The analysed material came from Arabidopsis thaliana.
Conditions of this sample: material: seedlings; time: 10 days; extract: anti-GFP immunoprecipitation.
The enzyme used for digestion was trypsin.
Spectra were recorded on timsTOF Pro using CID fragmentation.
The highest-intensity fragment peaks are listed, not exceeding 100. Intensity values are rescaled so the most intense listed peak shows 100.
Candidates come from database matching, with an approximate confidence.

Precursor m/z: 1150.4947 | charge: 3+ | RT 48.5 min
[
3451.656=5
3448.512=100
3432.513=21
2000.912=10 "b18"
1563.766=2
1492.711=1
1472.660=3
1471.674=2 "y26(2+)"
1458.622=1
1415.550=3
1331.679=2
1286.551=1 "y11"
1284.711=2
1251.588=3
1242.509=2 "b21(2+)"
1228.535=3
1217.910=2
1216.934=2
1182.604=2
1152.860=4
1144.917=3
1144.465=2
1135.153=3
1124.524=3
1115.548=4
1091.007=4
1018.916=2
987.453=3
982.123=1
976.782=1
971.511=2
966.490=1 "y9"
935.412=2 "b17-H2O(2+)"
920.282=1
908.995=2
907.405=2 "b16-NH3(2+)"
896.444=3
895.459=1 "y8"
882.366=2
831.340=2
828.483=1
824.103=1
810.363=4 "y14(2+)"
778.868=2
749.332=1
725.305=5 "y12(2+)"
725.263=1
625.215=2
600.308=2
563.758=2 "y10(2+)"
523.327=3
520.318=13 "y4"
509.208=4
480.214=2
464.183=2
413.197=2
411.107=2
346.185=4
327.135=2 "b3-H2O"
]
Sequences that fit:
1. [Carbamidomethyl]-GTEYPGTGEYNKVFDDGIYC[Carbamidomethyl]C[Carbamidomethyl]AGC[Carbamidomethyl]GTPLYK - 30%
2. GTE[Carbamidomethyl]YPGTGEYNKVFDDGIYC[Carbamidomethyl]C[Carbamidomethyl]AGC[Carbamidomethyl]GTPLYK - 5%